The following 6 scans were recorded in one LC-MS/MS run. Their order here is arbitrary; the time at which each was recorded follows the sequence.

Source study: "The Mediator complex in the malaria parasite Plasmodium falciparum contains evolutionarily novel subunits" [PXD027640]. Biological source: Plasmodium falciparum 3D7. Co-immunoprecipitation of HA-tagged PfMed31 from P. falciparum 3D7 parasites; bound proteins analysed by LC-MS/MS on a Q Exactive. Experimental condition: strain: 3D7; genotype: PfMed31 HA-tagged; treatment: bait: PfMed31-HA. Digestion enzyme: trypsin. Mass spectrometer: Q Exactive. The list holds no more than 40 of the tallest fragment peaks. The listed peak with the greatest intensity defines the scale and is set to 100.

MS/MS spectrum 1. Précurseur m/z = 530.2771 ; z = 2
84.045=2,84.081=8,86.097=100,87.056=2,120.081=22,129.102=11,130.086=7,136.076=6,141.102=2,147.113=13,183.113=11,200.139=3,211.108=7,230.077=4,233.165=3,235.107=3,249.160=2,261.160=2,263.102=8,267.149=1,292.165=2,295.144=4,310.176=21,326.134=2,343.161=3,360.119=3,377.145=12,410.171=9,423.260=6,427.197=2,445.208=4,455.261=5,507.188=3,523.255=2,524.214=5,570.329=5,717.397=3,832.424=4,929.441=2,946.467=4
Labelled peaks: y1 (147.113), y2 (310.176), y3 (423.260), y4 (570.329), y5 (717.397), y6 (832.424), y7 (946.467), b3 (343.161), y1-H2O (129.102), y1-NH3 (130.086), y2-H2O (292.165), y7-NH3 (929.441), b2-NH3 (211.108), b3-NH3 (326.134), a2 (200.139), int(ND) (230.077), int(FI-CO) (233.165), int(DF-CO) (235.107), int(FI) (261.160), int(DF) (263.102), int(FF-CO) (267.149), int(FF) (295.144), int(NDF) (377.145), int(DFF) (410.171), int(DFFI) (523.255), int(NDFF) (524.214), imm K-NH3 (84.081), imm L/I (86.097), imm N (87.056), imm F (120.081), imm Y (136.076)
Proposed peptide: LNDFFIYK
Assignment confidence: confident, 99%
Recorded at 36.2 min

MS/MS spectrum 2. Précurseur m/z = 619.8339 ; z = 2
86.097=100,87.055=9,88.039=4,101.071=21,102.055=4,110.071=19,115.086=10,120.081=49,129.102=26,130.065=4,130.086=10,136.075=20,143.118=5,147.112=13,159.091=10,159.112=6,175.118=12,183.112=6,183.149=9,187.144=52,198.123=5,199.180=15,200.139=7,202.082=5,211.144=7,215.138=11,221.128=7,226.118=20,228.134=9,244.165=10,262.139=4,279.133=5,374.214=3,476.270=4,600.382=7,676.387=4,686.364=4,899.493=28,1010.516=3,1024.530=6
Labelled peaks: y1 (147.112), y2 (262.139), y4 (476.270), y6 (676.387), y9 (1024.530), b2 (215.138), y1-H2O (129.102), y1-NH3 (130.086), a2 (187.144), int(LN-CO) (200.139), int(NS) (202.082), int(LN) (228.134), imm L/I (86.097), imm N (87.055), imm D (88.039), imm F (120.081)
Proposed peptide: TLNSFSLTIDK
Assignment confidence: confident, 99%
Recorded at 32.8 min

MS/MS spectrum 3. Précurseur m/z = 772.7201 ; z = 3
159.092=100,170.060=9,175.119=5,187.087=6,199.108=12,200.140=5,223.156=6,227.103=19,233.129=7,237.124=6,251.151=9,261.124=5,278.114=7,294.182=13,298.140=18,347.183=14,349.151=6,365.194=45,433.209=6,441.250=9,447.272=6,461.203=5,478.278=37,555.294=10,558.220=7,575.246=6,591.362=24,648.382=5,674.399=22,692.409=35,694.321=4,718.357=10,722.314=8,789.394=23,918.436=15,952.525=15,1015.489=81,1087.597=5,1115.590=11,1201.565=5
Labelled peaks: y2 (294.182), y3 (441.250), y4 (555.294), y5 (718.357), y6 (789.394), y7 (918.436), y8 (1015.489), y9 (1201.565), b3 (365.194), b4 (478.278), b5 (591.362), b6 (692.409), b8 (952.525), b9 (1115.590), b3-H2O (347.183), b6-H2O (674.399), a2 (200.140), a9 (1087.597), int(TP) (199.108), int(IH-CO) (223.156), int(PE) (227.103), int(PY-CO) (233.129), int(IH) (251.151), int(PY) (261.124), int(YN) (278.114), int(PEA) (298.140), int(AYN) (349.151), int(PEAY) (461.203), int(PEAYN) (575.246), int(PEAYNF) (722.314), imm W (159.092)
Proposed peptide: NIHILTPYYWPEAYNFFK
Assignment confidence: confident, 99%
Recorded at 46.9 min

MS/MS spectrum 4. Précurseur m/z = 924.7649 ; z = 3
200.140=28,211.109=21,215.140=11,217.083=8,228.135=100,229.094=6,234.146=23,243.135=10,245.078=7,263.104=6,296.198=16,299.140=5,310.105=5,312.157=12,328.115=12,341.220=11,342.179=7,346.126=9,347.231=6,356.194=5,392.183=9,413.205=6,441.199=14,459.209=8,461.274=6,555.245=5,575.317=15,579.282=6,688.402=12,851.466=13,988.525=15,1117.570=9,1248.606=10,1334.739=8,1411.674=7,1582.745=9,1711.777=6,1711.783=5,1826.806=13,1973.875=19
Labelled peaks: y2 (234.146), y3 (347.231), y4 (461.274), y5 (575.317), y6 (688.402), y7 (851.466), y8 (988.525), y9 (1117.570), y10 (1248.606), y11 (1411.674), y13 (1582.745), y14 (1711.777), y15 (1826.806), y16 (1973.875), b2 (228.135), b3 (341.220), b2-NH3 (211.109), a2 (200.140), int(TI) (215.140), int(DT) (217.083), int(NN) (229.094), int(IE) (243.135), int(ED) (245.078), int(FD) (263.104), int(EDT-H2O) (328.115), int(INN) (342.179), int(EDT) (346.126), int(IEDT) (459.209)
Proposed peptide: LNIEDTIFDEGNYMEHYINNISK
Assignment confidence: confident, 99%
Recorded at 48.8 min

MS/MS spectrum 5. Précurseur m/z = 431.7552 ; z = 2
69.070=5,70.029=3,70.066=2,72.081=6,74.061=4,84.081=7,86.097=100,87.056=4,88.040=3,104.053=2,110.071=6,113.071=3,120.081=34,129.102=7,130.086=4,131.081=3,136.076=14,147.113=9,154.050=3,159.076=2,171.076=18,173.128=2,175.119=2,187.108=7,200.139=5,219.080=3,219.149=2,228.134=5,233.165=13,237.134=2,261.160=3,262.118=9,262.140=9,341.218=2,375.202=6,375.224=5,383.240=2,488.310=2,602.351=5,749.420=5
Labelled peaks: y1 (147.113), y2 (262.140), y3 (375.224), y4 (488.310), y5 (602.351), y6 (749.420), b2 (261.160), b3 (375.202), y1-H2O (129.102), y1-NH3 (130.086), a2 (233.165), int(NL-CO) (200.139), int(NL) (228.134), int(FN) (262.118), int(NLL) (341.218), imm K-NH3 (84.081), imm L/I (86.097), imm N (87.056), imm D (88.040), imm F (120.081)
Proposed peptide: IFNLLDK
Assignment confidence: confident, 99%
Recorded at 31.4 min

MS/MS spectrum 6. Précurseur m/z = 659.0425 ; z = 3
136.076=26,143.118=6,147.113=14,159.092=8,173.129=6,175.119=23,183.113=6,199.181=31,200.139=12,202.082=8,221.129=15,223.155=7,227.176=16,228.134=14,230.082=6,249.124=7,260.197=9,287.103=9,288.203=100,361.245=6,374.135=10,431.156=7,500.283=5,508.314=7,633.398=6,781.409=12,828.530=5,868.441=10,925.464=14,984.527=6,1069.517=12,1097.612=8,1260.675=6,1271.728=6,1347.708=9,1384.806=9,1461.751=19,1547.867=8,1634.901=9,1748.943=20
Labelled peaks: y1 (175.119), y2 (288.203), y4 (500.283), y10 (1271.728), y11 (1384.806), y12 (1547.867), y13 (1634.901), y14 (1748.943), b2 (227.176), a2 (199.181), int(LN-CO) (200.139), int(NS) (202.082), int(LN) (228.134), imm Y (136.076)
Proposed peptide: ILNSYIQNLFIRPDIR
Assignment confidence: confident, 99%
Recorded at 43.3 min